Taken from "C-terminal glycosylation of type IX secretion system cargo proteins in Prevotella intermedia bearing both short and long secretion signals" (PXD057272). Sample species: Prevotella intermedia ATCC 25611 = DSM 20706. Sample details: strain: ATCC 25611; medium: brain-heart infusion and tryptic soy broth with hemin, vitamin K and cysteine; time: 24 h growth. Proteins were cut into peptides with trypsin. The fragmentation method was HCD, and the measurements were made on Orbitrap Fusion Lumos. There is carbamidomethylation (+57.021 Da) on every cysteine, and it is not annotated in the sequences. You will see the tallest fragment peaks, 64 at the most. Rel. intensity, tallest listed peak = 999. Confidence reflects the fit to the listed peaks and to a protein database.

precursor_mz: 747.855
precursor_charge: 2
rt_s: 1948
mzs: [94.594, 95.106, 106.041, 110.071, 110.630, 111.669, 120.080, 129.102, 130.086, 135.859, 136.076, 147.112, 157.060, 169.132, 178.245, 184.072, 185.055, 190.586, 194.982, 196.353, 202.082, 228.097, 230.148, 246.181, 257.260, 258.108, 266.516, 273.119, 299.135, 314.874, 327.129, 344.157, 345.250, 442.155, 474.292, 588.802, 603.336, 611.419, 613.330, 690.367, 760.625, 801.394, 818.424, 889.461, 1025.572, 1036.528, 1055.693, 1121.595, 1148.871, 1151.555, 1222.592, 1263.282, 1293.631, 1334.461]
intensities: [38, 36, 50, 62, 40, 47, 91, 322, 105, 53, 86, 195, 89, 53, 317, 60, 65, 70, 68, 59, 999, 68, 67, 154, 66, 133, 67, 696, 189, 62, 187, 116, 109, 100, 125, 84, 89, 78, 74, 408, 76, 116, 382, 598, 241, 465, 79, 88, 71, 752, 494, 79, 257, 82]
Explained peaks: 120.080: imm F; 129.102: y1-H2O+; 130.086: y1-NH3+; 147.112: y1+; 184.072: b2-H2O+; 185.055: b2-NH3+; 202.082: b2+; 246.181: y2+; 258.108: internal AAD; 273.119: b3+; 327.129: b4-NH3+; 344.157: b4+; 345.250: y3+; 442.155: b5-NH3+; 474.292: y4+; 603.336: y5+; 690.367: y6+; 801.394: y7-NH3+; 818.424: y7+; 889.461: y8+; 1036.528: y9+; 1151.555: y10+; 1222.592: y11+; 1293.631: y12+
Ranking:
- SNAADFAQSEEVVK: confident
Chemical formula: C63H99N17O25; Theoretical neutral mass: 1493.6998 Da; Intensity explained: 73%; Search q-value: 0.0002; From protein: 3-oxoacyl-[acyl-carrier-protein] reductase (fabG, A0A2M8M3H7); Position in protein: 63-76; Species: Prevotella intermedia; Neutral mass: 1493.695 Da; Order taken from the database: S1-N2